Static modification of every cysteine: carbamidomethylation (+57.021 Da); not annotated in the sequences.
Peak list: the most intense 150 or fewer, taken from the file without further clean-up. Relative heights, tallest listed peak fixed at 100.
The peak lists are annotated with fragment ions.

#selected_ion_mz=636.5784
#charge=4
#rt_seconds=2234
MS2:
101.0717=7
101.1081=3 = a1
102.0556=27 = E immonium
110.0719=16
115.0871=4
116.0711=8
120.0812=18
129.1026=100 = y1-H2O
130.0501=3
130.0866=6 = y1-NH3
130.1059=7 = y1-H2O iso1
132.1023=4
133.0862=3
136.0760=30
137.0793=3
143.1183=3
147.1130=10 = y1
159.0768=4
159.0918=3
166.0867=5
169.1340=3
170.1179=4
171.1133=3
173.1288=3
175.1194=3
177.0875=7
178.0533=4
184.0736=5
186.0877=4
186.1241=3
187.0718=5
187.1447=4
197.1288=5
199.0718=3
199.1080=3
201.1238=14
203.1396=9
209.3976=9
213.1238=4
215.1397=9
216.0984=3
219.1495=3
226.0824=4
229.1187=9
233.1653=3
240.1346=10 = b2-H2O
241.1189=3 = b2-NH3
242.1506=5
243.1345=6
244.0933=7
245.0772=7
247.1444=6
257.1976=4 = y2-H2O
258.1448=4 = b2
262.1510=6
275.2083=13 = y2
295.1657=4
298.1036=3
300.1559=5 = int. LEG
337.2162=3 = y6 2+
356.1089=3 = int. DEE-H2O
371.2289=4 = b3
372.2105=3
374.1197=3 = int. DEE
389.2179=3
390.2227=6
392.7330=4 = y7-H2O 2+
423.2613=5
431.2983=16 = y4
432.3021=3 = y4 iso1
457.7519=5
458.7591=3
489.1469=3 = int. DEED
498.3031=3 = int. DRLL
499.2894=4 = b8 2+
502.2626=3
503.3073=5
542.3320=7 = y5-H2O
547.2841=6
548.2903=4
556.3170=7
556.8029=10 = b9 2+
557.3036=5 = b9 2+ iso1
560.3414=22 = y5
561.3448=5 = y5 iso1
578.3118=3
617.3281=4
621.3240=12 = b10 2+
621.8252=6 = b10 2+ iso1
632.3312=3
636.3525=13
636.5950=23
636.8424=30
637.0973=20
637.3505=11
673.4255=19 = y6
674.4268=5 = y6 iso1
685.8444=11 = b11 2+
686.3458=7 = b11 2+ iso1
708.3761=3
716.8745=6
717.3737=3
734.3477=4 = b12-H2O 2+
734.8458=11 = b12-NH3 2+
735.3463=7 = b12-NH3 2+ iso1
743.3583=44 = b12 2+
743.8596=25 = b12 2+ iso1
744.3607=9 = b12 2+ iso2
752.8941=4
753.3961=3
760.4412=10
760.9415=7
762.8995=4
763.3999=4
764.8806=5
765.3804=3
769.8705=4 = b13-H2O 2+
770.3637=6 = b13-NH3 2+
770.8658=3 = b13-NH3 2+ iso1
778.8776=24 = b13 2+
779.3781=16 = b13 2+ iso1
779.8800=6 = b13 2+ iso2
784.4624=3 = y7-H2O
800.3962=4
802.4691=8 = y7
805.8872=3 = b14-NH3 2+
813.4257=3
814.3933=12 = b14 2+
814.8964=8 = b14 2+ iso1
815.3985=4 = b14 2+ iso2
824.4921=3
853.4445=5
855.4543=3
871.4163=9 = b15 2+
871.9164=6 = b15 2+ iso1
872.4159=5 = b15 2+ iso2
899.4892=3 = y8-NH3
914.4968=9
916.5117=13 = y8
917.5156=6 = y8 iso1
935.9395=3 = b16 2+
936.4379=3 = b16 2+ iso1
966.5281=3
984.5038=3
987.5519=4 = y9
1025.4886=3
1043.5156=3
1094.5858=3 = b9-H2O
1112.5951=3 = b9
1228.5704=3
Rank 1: KELEDRLLDEEDAANELEGVKK
Confidence: 0.99
Molecular formula: C107H179N29O42
Precursor error: +3.2 ppm
Intensity explained: 53%
Backbone bonds with an ion: 15 of 21
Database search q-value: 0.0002
Neutral mass: 2542.284 Da
Stretches of unproven order: K1-E2, E4-L8, G19-V20

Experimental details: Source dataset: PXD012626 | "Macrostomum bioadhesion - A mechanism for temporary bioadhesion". The origin of the sample is Macrostomum lignano. The sample: strain: DV1; material: tail tissue; extract: deglycosylated. Proteolysis was carried out with Lys-N. The peptide ions were fragmented by HCD; the mass spectrometer was Q Exactive.